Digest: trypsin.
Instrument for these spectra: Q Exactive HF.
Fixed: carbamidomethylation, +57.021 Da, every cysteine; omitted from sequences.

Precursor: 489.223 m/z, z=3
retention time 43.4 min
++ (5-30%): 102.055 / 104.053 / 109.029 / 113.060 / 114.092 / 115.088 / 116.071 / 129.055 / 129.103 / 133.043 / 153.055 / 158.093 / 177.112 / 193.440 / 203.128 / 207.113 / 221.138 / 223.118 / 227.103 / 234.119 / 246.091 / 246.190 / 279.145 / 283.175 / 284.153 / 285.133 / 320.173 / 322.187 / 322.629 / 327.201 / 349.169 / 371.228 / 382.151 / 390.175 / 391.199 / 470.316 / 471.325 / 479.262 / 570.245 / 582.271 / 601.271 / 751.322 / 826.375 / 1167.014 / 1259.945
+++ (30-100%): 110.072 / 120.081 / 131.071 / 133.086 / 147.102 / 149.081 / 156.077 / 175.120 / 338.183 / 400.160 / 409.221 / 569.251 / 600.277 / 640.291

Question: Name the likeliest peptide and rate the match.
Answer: SLHFDPEACSFR - 99%

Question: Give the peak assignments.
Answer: 102.055 is imm. E; 110.072 is imm. H; 120.081 is imm. F; 133.043 is imm. C(cam); 158.093 is y1-NH3; 175.120 is y1; 285.133 is y4 2+; 320.173 is b3-H2O; 322.187 is y2; 338.183 is b3; 349.169 is b6 2+; 400.160 is internal HFD; 409.221 is y3; 569.251 is y4; 582.271 is b5-H2O; 600.277 is b5; 640.291 is y5; 751.322 is y6-H2O; 826.375 is b7

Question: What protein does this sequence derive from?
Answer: Fibroblast growth factor (A0A8D1YZG4), residues 113 to 124 (shared; other genes: 1).